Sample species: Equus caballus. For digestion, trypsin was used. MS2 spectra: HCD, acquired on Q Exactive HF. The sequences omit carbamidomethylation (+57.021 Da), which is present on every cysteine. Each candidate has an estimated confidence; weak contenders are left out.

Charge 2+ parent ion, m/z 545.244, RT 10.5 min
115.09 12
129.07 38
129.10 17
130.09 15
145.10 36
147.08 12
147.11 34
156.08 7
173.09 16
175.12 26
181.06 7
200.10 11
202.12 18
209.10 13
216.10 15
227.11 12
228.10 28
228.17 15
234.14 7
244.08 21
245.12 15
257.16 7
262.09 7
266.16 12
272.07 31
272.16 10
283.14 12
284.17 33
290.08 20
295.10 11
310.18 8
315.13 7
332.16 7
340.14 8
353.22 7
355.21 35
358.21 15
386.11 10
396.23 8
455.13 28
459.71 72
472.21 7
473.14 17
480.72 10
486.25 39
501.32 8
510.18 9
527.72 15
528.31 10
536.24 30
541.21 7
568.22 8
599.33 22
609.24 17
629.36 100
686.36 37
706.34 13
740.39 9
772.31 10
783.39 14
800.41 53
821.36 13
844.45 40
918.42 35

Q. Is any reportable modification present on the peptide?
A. Nope.

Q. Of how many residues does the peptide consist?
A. Residue count: 9.

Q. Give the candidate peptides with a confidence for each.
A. ECNSLMAHK, probability 99%

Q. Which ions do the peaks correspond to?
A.
129.10,y1-H2O
130.09,y1-NH3
147.11,y1
262.09,a2
266.16,y2-H2O
272.07,b2-H2O
284.17,y2
290.08,b2
340.14,int(MAH)
355.21,y3
386.11,b3-H2O
472.21,y8-NH3(2+)
473.14,b4-H2O
480.72,y8(2+)
486.25,y4
536.24,precursor-H2O(2+)
599.33,y5
686.36,y6
783.39,y7-NH3
800.41,y7

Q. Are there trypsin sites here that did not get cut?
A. Count: 0.

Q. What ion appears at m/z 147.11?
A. That's y1 at m/z 147.11, in other words the last residue (K), charge 1+.

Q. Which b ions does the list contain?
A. b2.

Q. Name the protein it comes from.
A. Inactive ribonuclease-like protein 10 (RNASE10, Q70IB3), residues 118 to 126.